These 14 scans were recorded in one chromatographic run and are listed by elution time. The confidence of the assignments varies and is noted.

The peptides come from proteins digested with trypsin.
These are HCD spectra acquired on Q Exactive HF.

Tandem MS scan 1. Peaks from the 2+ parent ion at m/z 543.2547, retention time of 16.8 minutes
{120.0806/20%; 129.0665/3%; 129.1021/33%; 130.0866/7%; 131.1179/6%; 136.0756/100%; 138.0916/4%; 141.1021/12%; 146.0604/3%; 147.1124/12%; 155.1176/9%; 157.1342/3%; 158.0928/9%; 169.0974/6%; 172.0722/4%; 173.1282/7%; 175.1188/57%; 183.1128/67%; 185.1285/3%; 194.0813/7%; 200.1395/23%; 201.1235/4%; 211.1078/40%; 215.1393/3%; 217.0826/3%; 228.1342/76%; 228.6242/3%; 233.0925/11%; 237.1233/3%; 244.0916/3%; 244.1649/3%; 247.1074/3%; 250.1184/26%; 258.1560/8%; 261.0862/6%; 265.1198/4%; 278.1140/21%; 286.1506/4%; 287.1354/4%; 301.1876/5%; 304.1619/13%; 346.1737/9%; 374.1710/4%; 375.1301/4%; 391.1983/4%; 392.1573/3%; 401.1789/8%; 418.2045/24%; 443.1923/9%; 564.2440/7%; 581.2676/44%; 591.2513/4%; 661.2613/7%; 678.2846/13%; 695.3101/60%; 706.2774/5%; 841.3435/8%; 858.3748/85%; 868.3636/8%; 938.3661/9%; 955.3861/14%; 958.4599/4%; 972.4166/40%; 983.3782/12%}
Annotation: immonium Y at 136.0756 | y6 at 858.3748 | b2 at 228.1342 | y5 at 695.3101 | y1 at 175.1188 | y4 at 581.2676 | y7 at 972.4166 | b2-NH3 at 211.1078 | int(NY-CO) at 250.1184 | y3 at 418.2045 | a2 at 200.1395 | int(NY) at 278.1140 | y7-NH3 at 955.3861 | y5-NH3 at 678.2846 | y2 at 304.1619 | y1-NH3 at 158.0928 | y6-NH3 at 841.3435 | y3-NH3 at 401.1789 | y4-NH3 at 564.2440 | y2-NH3 at 287.1354 | b3-NH3 at 374.1710 | y2-H2O at 286.1506 | b3 at 391.1983 | int(NYN) at 392.1573 | int(NE) at 244.0916
Likeliest peptide: LNYNYNER (99%)
Monoisotopic mass: 1084.4938 Da | Error: +1.0 ppm | Observed mass: 1084.495 Da

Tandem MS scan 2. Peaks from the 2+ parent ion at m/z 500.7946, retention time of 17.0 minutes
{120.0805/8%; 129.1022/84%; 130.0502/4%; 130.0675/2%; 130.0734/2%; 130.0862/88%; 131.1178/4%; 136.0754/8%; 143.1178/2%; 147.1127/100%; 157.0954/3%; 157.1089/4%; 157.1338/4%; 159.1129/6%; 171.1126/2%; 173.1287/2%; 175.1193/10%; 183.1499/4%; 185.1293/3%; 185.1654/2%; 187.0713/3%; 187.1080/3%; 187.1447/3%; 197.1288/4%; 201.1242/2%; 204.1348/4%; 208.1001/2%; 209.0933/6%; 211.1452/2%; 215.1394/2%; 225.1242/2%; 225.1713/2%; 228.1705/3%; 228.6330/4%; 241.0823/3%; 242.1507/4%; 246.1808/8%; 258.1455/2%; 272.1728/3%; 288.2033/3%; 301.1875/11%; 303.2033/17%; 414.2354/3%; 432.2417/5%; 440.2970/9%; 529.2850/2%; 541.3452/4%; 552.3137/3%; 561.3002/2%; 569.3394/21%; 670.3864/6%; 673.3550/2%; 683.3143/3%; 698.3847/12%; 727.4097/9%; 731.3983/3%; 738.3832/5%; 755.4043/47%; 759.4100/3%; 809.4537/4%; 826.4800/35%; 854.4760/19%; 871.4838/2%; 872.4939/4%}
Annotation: y1 at 147.1127 | y1-NH3 at 130.0862 | y1-H2O at 129.1022 | b7 at 755.4043 | a8 at 826.4800 | b5 at 569.3394 | b8 at 854.4760 | y3 at 303.2033 | b6 at 698.3847 | b4 at 440.2970 | a7 at 727.4097 | y2 at 246.1808 | a6 at 670.3864 | y4 at 432.2417 | b7-NH3 at 738.3832 | a5 at 541.3452 | b5-NH3 at 552.3137 | y4-H2O at 414.2354 | int(EG) at 187.0713 | y2-H2O at 228.1705 | int(GV) at 157.0954 | y7 at 731.3983 | int(LG-CO) at 143.1178 | int(LG) at 171.1126
Likeliest peptide: RLGLEEGVK (99%)
Monoisotopic mass: 999.5713 Da | Error: +3.3 ppm | Observed mass: 999.575 Da

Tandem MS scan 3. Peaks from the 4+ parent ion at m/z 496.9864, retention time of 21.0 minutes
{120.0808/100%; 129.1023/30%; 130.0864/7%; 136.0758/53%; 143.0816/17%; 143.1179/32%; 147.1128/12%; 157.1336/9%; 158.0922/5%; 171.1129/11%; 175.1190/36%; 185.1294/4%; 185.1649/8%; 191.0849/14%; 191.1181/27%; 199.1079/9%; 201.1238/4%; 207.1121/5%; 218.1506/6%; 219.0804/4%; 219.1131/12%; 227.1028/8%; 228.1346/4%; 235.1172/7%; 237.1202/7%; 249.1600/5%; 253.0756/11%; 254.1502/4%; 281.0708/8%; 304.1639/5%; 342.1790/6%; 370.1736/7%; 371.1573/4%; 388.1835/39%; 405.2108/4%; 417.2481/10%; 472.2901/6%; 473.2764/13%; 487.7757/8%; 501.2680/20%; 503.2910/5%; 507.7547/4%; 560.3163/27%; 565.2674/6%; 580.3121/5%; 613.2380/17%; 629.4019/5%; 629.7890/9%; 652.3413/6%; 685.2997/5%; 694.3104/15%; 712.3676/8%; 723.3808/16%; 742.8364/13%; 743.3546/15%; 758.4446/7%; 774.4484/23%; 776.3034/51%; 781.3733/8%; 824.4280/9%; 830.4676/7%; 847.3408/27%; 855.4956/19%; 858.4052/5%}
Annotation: immonium Y at 136.0758 | b4 at 388.1835 | y1 at 175.1190 | b5 at 501.2680 | y10(2+) at 694.3104 | y11(2+) at 742.8364 | a5 at 473.2764 | y3 at 417.2481 | y9(2+) at 629.7890 | b4-H2O at 370.1736 | y8(2+) at 565.2674 | y1-NH3 at 158.0922 | y4 at 580.3121 | y10-H2O(2+) at 685.2997 | y6 at 858.4052 | y2 at 304.1639 | b4-NH3 at 371.1573 | y7(2+) at 507.7547
Likeliest peptide: KGSDIPEEDRDYYLER (99%)
Monoisotopic mass: 1983.9174 Da | Error: -0.5 ppm | Observed mass: 1983.916 Da

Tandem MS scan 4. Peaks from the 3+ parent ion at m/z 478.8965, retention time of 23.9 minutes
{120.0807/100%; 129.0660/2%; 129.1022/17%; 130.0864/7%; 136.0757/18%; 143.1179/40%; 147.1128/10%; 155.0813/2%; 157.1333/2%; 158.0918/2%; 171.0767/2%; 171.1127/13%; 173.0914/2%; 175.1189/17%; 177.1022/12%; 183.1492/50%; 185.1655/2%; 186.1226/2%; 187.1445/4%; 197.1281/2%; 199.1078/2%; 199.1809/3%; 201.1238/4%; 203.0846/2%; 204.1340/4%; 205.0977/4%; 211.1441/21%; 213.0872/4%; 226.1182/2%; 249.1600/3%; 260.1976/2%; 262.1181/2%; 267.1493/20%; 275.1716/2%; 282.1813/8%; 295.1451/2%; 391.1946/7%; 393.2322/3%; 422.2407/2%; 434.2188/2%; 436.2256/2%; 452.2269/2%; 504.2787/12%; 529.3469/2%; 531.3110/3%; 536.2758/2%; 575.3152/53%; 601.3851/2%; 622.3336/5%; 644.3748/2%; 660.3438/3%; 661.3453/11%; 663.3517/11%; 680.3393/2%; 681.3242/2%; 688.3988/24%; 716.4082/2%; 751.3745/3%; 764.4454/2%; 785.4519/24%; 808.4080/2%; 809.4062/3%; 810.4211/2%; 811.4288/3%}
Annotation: immonium F at 120.0807 | y1-H2O at 129.1022 | int(IDKF) at 504.2787 | y1 at 147.1128 | int(DKF) at 391.1946 | y1-NH3 at 130.0864 | y2 at 204.1340 | y3 at 275.1716 | y2-H2O at 186.1226 | y4 at 422.2407
Likeliest peptide: M[Oxidation]M[Oxidation]TIDKFNFAGK (90%)
Monoisotopic mass: 1433.6683 Da | Error: -0.4 ppm | Observed mass: 1433.668 Da

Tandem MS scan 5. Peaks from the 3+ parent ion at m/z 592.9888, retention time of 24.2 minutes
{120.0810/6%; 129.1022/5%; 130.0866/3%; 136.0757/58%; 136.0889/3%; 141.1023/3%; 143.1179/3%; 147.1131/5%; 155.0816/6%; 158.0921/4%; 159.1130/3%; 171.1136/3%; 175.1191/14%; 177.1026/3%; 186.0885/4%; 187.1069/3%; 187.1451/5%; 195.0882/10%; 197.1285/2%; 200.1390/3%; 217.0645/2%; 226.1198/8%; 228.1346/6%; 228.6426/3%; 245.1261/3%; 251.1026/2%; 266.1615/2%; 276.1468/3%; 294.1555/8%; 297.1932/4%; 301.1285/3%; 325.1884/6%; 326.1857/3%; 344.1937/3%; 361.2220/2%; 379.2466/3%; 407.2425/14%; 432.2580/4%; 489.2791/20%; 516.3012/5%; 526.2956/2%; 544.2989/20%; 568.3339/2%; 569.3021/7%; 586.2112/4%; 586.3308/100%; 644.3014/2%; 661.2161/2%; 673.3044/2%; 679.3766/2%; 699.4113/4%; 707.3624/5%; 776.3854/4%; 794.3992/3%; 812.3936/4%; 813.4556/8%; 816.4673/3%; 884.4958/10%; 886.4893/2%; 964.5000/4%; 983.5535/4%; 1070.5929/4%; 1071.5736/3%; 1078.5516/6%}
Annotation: y6 at 586.3308 | immonium Y at 136.0757 | b5 at 544.2989 | y5 at 489.2791 | b4 at 407.2425 | y1 at 175.1191 | y9 at 884.4958 | b2 at 195.0882 | int(PGA) at 226.1198 | b3 at 294.1555 | y8 at 813.4556 | y6-NH3 at 569.3021 | int(NIP) at 325.1884 | int(PG) at 155.0816 | b10 at 1078.5516 | int(NI) at 228.1346 | b6 at 707.3624 | a5 at 516.3012 | b7-H2O at 776.3854 | b9 at 964.5000 | y11 at 1070.5929 | int(AN) at 186.0885 | y7 at 699.4113 | y1-NH3 at 158.0921 | y4 at 432.2580 | y10 at 983.5535 | int(VA-CO) at 143.1179 | int(SV-CO) at 159.1130 | int(SV) at 187.1069 | b7 at 794.3992 | int(NI-CO) at 200.1390 | int(HY) at 301.1285 | int(VA) at 171.1136 | a4 at 379.2466 | y2-NH3 at 245.1261 | y3-NH3 at 344.1937 | b3-H2O at 276.1468 | y3 at 361.2220 | b5-H2O at 526.2956 | int(YS) at 251.1026 | a3 at 266.1615
Likeliest peptide: HGVIHYSVANIPGAVSR (99%)
Monoisotopic mass: 1775.9431 Da | Error: +0.8 ppm | Observed mass: 1775.945 Da

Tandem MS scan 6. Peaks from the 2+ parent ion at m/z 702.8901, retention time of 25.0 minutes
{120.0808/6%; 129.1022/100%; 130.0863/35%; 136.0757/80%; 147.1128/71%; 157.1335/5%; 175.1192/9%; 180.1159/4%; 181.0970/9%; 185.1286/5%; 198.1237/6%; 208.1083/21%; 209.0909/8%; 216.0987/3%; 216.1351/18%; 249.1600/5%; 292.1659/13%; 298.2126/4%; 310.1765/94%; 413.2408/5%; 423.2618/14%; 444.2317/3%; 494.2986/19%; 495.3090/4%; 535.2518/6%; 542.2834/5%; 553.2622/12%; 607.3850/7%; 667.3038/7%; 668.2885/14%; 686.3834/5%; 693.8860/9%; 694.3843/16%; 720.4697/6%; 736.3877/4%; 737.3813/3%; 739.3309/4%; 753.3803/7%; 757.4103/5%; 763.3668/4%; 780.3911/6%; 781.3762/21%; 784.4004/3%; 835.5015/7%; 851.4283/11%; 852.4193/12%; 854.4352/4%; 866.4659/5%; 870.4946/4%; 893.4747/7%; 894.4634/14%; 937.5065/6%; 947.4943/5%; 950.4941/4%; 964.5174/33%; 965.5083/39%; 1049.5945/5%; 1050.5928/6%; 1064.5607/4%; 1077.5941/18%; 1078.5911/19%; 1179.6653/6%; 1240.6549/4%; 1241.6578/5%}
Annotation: y1-H2O at 129.1022 | y2 at 310.1765 | immonium Y at 136.0757 | y1 at 147.1128 | b9-NH3 at 965.5083 | y1-NH3 at 130.0863 | b7-NH3 at 781.3762 | b2-H2O at 208.1083 | y4 at 494.2986 | b10-NH3 at 1078.5911 | int(SK) at 216.1351 | b10-H2O at 1077.5941 | precursor-NH3(2+) at 694.3843 | y3 at 423.2618 | b8-NH3 at 894.4634 | b6-NH3 at 668.2885 | y2-H2O at 292.1659 | b5-NH3 at 553.2622 | precursor-H2O(2+) at 693.8860 | b2-NH3 at 209.0909 | y7 at 835.5015 | y5 at 607.3850 | b6-H2O at 667.3038 | b8-H2O at 893.4747 | a2 at 198.1237 | y10 at 1179.6653 | b7-H2O at 780.3911 | y6 at 720.4697 | int(DIIA) at 413.2408 | int(IA) at 185.1286 | int(IA-CO) at 157.1335 | b11-NH3 at 1241.6578 | int(IIA) at 298.2126 | b11-H2O at 1240.6549
Likeliest peptide: QPSKEDIIAIYK (99%)
Monoisotopic mass: 1403.7660 Da | Error: -0.3 ppm | Observed mass: 1403.766 Da

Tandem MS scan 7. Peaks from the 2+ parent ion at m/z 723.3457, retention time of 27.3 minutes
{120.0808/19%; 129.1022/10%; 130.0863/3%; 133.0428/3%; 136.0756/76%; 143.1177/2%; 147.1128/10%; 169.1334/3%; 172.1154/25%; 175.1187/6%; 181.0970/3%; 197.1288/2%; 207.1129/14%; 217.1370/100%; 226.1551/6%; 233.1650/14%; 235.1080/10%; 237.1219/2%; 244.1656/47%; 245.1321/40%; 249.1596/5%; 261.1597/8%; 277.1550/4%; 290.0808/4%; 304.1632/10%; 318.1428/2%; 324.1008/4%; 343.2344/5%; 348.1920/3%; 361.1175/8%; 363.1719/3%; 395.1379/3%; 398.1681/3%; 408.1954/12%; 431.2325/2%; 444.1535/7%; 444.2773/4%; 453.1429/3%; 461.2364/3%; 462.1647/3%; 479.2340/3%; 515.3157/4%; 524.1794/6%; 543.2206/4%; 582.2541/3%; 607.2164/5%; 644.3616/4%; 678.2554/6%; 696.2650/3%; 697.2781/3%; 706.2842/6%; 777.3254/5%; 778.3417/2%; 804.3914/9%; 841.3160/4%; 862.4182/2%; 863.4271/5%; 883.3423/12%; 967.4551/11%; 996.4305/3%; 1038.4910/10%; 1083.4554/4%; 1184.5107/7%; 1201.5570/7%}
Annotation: a2 at 217.1370 | immonium Y at 136.0756 | y2 at 244.1656 | b2 at 245.1321 | int(YA-CO) at 207.1129 | b3 at 408.1954 | y8 at 967.4551 | int(YA) at 235.1080 | y1-H2O at 129.1022 | y9 at 1038.4910 | y1 at 147.1128 | y7 at 804.3914 | int(C[Carbamidomethyl]EA) at 361.1175 | b10-H2O at 1184.5107 | y10 at 1201.5570 | y2-H2O at 226.1551 | int(AYC[Carbamidomethyl]E) at 524.1794 | int(LY-CO) at 249.1596 | y3 at 343.2344 | int(YC[Carbamidomethyl]) at 324.1008 | int(C[Carbamidomethyl]E) at 290.0808 | y6 at 644.3616 | int(LY) at 277.1550 | y4 at 444.2773 | y5 at 515.3157 | int(VP-CO) at 169.1334 | b4 at 479.2340 | int(C[Carbamidomethyl]EAT) at 462.1647 | immonium C(cam) at 133.0428 | y1-NH3 at 130.0863 | int(YC[Carbamidomethyl]E) at 453.1429 | int(LYA) at 348.1920 | int(YAY) at 398.1681 | int(AYC[Carbamidomethyl]) at 395.1379 | int(VP) at 197.1288
Likeliest peptide: MLYAYC[Carbamidomethyl]EATVPK (99%)
Monoisotopic mass: 1444.6731 Da | Error: +2.6 ppm | Observed mass: 1444.677 Da

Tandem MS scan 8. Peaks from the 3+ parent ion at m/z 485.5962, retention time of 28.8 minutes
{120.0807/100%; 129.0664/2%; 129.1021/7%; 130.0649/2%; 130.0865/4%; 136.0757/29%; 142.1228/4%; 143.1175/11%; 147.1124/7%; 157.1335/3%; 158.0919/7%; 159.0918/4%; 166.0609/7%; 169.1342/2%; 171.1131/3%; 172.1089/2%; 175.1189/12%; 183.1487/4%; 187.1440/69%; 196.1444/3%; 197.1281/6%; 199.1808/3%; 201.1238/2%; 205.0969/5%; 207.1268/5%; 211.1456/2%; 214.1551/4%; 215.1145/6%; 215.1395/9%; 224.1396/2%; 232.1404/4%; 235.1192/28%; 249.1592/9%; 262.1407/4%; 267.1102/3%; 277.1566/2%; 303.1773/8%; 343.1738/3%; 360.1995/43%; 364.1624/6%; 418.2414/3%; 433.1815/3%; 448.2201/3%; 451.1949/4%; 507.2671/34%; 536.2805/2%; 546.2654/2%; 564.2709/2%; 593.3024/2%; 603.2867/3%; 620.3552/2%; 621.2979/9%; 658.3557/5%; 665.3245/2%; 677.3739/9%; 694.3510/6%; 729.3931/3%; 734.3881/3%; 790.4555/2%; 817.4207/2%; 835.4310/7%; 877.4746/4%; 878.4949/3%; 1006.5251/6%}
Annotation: immonium F at 120.0807 | a2 at 187.1440 | y4 at 360.1995 | y5 at 507.2671 | int(PH) at 235.1192 | y1 at 175.1189 | int(IG-CO) at 143.1175 | b2 at 215.1395 | int(PHESIG) at 621.2979 | y7 at 677.3739 | y3 at 303.1773 | y1-NH3 at 158.0919 | b8 at 835.4310 | y10 at 1006.5251 | int(PHE) at 364.1624 | y2-NH3 at 215.1145 | b2-H2O at 197.1281 | int(FG) at 205.0969 | int(PHES) at 451.1949 | int(IP-CO) at 183.1487 | y2 at 232.1404 | y4-NH3 at 343.1738 | int(HE) at 267.1102 | int(IG) at 171.1131 | b8-H2O at 817.4207 | int(IP) at 211.1456 | int(GA) at 129.0664 | b6 at 665.3245 | y6 at 620.3552 | int(SI) at 201.1238 | y8 at 790.4555
Likeliest peptide: TIPHESIGIFGAGR (99%)
Monoisotopic mass: 1453.7678 Da | Error: -0.7 ppm | Observed mass: 1453.767 Da

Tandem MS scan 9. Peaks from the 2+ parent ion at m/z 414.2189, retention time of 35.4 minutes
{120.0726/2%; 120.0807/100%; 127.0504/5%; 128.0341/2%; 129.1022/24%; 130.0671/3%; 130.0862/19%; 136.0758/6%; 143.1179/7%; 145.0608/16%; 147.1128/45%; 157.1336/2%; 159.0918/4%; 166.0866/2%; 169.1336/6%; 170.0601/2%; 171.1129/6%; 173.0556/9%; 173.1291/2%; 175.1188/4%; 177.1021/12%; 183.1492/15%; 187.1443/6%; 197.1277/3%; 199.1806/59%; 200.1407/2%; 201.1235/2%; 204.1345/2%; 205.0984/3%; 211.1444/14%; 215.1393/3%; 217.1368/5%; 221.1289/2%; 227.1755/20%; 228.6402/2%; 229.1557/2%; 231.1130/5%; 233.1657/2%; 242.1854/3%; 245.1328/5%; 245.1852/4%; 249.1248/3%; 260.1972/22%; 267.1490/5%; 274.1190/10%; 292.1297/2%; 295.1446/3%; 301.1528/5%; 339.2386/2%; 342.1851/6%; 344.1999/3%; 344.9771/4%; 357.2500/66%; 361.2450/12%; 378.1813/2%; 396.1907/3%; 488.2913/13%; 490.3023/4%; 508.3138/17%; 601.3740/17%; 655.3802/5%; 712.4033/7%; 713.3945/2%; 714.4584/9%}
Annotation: immonium F at 120.0807 | y1 at 147.1128 | y1-H2O at 129.1022 | y2 at 260.1972 | y1-NH3 at 130.0862 | y4 at 508.3138 | a2 at 145.0608 | y3 at 361.2450 | b2 at 173.0556 | y6 at 712.4033 | y5 at 655.3802 | y4-H2O at 490.3023 | y2-H2O at 242.1854 | int(FFT) at 396.1907 | int(FFT-H2O) at 378.1813 | a3 at 292.1297
Likeliest peptide: DGFFTLK (99%)
Monoisotopic mass: 826.4225 Da | Error: +0.9 ppm | Observed mass: 826.423 Da

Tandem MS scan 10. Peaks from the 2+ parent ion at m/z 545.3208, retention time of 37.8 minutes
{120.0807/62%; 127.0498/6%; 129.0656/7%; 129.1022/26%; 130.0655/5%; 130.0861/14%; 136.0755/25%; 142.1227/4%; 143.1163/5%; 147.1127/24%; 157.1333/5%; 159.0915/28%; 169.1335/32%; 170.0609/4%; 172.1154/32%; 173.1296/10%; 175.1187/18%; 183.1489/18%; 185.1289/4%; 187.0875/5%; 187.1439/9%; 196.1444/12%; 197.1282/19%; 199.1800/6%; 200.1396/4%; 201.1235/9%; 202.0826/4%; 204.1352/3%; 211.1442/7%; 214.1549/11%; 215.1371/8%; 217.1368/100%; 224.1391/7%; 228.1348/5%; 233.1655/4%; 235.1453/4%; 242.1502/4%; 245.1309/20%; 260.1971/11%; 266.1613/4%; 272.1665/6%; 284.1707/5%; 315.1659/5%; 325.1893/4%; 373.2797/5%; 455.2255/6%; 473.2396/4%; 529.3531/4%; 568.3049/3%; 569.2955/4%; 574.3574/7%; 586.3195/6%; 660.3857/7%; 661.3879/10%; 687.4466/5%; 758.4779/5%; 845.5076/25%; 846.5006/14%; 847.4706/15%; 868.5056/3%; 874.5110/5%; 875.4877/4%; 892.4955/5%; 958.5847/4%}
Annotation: a2 at 217.1368 | y1-H2O at 129.1022 | y8 at 845.5076 | y1 at 147.1127 | b2 at 245.1309 | y1-NH3 at 130.0861 | y2 at 260.1971 | y5 at 574.3574 | y7 at 758.4779 | int(LSN) at 315.1659 | y3 at 373.2797 | y6 at 687.4466 | y9 at 958.5847
Likeliest peptide: MLSALSNILK (99%)
Monoisotopic mass: 1088.6264 Da | Error: +0.6 ppm | Observed mass: 1088.627 Da

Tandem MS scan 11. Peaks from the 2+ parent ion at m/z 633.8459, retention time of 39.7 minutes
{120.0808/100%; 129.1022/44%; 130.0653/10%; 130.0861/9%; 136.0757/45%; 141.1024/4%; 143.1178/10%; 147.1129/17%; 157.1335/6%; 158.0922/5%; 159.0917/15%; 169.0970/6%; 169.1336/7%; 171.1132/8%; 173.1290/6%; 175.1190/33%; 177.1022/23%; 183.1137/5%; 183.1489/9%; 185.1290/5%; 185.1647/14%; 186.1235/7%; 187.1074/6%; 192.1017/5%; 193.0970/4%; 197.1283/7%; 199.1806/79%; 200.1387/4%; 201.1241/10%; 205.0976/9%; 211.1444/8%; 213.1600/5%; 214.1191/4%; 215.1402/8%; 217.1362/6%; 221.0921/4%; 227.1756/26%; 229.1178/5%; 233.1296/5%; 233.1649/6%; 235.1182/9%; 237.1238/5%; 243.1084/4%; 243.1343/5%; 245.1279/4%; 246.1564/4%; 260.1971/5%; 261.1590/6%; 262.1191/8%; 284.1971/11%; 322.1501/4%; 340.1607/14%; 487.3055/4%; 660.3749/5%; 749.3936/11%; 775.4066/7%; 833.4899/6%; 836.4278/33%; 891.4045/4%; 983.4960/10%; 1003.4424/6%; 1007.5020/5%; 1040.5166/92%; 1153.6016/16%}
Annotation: immonium F at 120.0808 | y9 at 1040.5166 | a2 at 199.1806 | y1 at 175.1190 | y7 at 836.4278 | b2 at 227.1756 | int(GF-CO) at 177.1022 | y10 at 1153.6016 | b3 at 284.1971 | y6 at 749.3936 | y8 at 983.4960 | int(LG-CO) at 143.1178 | int(GF) at 205.0976 | int(LG) at 171.1132 | int(IA-CO) at 157.1335 | y1-NH3 at 158.0922 | int(IA) at 185.1290 | y2 at 246.1564
Likeliest peptide: ILGFSDFQIAR (99%)
Monoisotopic mass: 1265.6768 Da | Error: +0.3 ppm | Observed mass: 1265.677 Da

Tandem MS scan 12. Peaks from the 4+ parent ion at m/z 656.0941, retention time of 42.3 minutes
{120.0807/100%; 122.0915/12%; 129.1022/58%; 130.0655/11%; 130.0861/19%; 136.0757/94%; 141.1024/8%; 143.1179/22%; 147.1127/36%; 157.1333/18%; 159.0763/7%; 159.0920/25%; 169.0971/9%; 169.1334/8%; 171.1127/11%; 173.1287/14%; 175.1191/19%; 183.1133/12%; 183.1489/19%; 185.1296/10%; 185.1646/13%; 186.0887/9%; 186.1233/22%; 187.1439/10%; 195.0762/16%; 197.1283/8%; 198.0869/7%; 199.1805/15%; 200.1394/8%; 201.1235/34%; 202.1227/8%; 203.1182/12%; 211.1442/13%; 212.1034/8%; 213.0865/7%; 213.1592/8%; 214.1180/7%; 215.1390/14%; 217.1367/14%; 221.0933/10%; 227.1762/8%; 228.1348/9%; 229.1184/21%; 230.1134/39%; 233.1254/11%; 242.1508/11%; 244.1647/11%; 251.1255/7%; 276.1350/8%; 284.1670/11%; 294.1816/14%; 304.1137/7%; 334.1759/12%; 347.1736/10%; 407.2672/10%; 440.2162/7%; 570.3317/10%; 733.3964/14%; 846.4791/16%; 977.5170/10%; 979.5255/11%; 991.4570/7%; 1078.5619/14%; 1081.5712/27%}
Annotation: immonium F at 120.0807 | immonium Y at 136.0757 | y1-H2O at 129.1022 | y1 at 147.1127 | y19(2+) at 1081.5712 | y1-NH3 at 130.0861 | y2 at 284.1670 | b18-H2O(2+) at 979.5255 | b3 at 347.1736 | b2 at 276.1350 | y4-NH3(2+) at 251.1255
Likeliest peptide: QFAIVDAGMTDLIRPALYQAYHK (60%)
Observed mass: 2620.347 Da

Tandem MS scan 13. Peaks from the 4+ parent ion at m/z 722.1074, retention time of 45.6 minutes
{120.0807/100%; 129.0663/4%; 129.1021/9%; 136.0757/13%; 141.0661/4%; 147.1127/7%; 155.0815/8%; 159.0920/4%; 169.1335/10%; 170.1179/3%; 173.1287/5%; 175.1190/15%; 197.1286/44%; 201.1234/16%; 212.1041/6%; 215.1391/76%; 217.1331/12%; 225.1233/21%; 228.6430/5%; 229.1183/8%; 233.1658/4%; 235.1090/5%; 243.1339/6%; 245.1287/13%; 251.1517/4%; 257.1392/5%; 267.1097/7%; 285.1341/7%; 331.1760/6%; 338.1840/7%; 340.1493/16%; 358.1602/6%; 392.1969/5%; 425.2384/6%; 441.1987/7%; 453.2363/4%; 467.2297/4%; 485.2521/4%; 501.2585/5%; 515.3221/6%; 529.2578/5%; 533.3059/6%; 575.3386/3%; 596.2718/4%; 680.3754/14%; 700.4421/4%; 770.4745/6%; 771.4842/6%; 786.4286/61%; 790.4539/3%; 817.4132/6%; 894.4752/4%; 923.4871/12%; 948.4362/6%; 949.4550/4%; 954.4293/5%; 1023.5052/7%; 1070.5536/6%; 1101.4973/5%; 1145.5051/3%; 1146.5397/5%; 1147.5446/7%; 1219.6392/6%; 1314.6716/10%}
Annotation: immonium F at 120.0807 | a2 at 215.1391 | y7 at 786.4286 | b2-H2O at 225.1233 | b3-H2O at 340.1493 | int(SL) at 201.1234 | y1 at 175.1190 | int(FP) at 245.1287 | int(FP-CO) at 217.1331 | y8 at 923.4871 | y11 at 1314.6716 | int(LD) at 229.1183 | int(GP) at 155.0815 | int(SLH) at 338.1840 | int(HE) at 267.1097 | int(FH) at 285.1341 | b3 at 358.1602 | b2 at 243.1339 | y9 at 1070.5536 | int(PN) at 212.1041 | int(PFFH) at 529.2578 | int(FS) at 235.1090 | int(SL-CO) at 173.1287 | int(FH-CO) at 257.1392 | int(FPF) at 392.1969 | int(LH) at 251.1517 | b4-H2O at 453.2363 | int(FSLH) at 485.2521 | y5 at 575.3386
Likeliest peptide: ELDLFSLHEEGPGFPFFHPNGMVIR (90%)
Monoisotopic mass: 2884.4007 Da | Error: -0.1 ppm | Observed mass: 2884.400 Da

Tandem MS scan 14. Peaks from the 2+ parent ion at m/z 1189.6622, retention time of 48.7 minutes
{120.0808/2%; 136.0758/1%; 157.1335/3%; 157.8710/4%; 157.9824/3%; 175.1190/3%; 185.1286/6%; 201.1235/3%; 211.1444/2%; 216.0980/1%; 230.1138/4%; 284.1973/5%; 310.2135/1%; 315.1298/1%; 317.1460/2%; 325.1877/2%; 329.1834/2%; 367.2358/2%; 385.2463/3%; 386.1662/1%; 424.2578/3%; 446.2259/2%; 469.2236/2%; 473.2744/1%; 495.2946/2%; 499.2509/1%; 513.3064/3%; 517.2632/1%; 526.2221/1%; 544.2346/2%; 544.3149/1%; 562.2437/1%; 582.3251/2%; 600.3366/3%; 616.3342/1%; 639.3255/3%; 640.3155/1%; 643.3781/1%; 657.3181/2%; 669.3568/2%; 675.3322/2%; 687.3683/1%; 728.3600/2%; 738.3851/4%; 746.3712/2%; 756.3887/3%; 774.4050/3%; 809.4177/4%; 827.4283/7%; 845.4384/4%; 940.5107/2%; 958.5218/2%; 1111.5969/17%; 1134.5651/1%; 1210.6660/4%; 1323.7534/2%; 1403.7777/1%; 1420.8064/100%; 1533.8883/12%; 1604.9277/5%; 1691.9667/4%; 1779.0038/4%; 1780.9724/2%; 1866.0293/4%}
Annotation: y12 at 1420.8064 | y9 at 1111.5969 | y13 at 1533.8883 | b9-H2O at 827.4283 | b2 at 185.1286 | y14 at 1604.9277 | b3 at 284.1973 | y15 at 1691.9667 | int(TQ) at 230.1138 | b9 at 845.4384 | y10 at 1210.6660 | y17 at 1866.0293 | y16 at 1779.0038 | y1 at 175.1190 | b4 at 385.2463 | a2 at 157.1335 | b6 at 600.3366 | y5 at 639.3255 | b8-H2O at 756.3887 | int(VT) at 201.1235 | b5 at 513.3064 | b8 at 774.4050 | y3 at 469.2236 | b4-H2O at 367.2358 | int(TQS) at 317.1460 | int(VTQ) at 329.1834 | b10 at 958.5218 | int(IP) at 211.1444 | b7-H2O at 669.3568 | b5-H2O at 495.2946 | b10-H2O at 940.5107 | y11 at 1323.7534 | b6-H2O at 582.3251 | int(PLYVAV) at 643.3781 | immonium Y at 136.0758 | int(PLYVA) at 544.3149 | y12-NH3 at 1403.7777 | int(QS) at 216.0980 | int(PIV) at 310.2135 | b7 at 687.3683 | int(VPLY) at 473.2744
Likeliest peptide: ALVTQSSSAIPIVPLYVAVMYR (99%)
Monoisotopic mass: 2377.3079 Da | Error: +0.8 ppm | Observed mass: 2377.310 Da